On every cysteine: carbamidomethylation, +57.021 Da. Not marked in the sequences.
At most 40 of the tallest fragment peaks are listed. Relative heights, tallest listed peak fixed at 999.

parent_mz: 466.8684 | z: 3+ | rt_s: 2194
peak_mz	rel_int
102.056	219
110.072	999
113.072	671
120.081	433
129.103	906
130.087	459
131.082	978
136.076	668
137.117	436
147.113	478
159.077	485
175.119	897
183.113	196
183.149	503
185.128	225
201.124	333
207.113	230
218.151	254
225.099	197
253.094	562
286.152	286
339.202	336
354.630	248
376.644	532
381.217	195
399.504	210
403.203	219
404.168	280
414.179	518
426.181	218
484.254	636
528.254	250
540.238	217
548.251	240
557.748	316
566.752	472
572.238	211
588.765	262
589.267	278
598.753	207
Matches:
#1 GTPLDTEVPM(+15.99)ER plus a calcium ion in place of two protons (+37.947 Da), site not determined (tentative)
Fragment annotation: {"immonium E": 102.056, "a2": 131.082, "b2": 159.077, "y1": 175.119, "y2-H2O": 286.152, "y10+++": 414.179, "y4-CH4SO": 484.254, "y9-CH4SO++": 540.238, "y4": 548.251, "y9++": 572.238}

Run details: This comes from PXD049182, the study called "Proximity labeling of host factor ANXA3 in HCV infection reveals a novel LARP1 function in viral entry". Sample details: organism: Homo sapiens; hepatitis C virus; strain: Huh7.5; material: cell lysate streptavidin pull-down; extract: biotinylated proteins, streptavidin enrichment, in-gel trypsin digest. Proteolytic enzyme: trypsin. Peptides were fragmented with HCD and the spectra were recorded on Q Exactive.